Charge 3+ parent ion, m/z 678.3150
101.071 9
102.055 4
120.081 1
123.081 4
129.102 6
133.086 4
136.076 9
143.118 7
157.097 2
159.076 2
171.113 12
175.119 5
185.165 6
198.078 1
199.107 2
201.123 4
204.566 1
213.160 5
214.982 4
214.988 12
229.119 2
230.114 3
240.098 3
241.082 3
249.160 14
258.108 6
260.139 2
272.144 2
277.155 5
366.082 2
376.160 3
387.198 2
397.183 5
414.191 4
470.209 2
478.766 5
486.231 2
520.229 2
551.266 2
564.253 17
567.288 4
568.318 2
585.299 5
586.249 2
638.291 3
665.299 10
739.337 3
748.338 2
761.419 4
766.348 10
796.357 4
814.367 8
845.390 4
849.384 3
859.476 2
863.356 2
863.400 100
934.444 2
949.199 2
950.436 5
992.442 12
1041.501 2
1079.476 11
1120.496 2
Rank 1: VASGGGGVGDGVQEPTTGNW(+31.99)R
Confidence: 90%
PTMs: dioxidation on W20
Formula: C83H129N27O33
Monoisotopic mass: 2031.9246 Da
Precursor mass error: -0.7 ppm
Matched intensity: 64%
Bonds covered: 11 of 20
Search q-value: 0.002
Taxon: Homo sapiens
Explained peaks: 175.119 (y1); 564.253 (y4); 665.299 (y5); 766.348 (y6); 863.400 (y7); 992.442 (y8); 1120.496 (y9); 171.113 (b2); 486.231 (b7); 585.299 (b8); 814.367 (b11); 1041.501 (b13); 376.160 (y2-17); 748.338 (y6-18); 845.390 (y7-18); 567.288 (b8-18); 739.337 (b10-18); 796.357 (b11-18); 143.118 (a2); 129.102 (internal GV-28); 157.097 (internal GV); 159.076 (internal AS); 199.107 (internal PT); 230.114 (internal QE-28); 240.098 (internal QE-18); 258.108 (internal QE); 101.071 (Q immonium); 102.055 (E immonium)

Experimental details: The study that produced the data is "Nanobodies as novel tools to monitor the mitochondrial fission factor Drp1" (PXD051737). Taxonomy: Homo sapiens. Recorded for this sample: strain: U2OS; material: cell lysate pull-down (bound fraction); extract: nanotrap immunoprecipitation. Digestion enzyme: trypsin. Instrument for these spectra: Q Exactive HF. Fragments with a clear isotope pattern were recalculated as singly charged ions.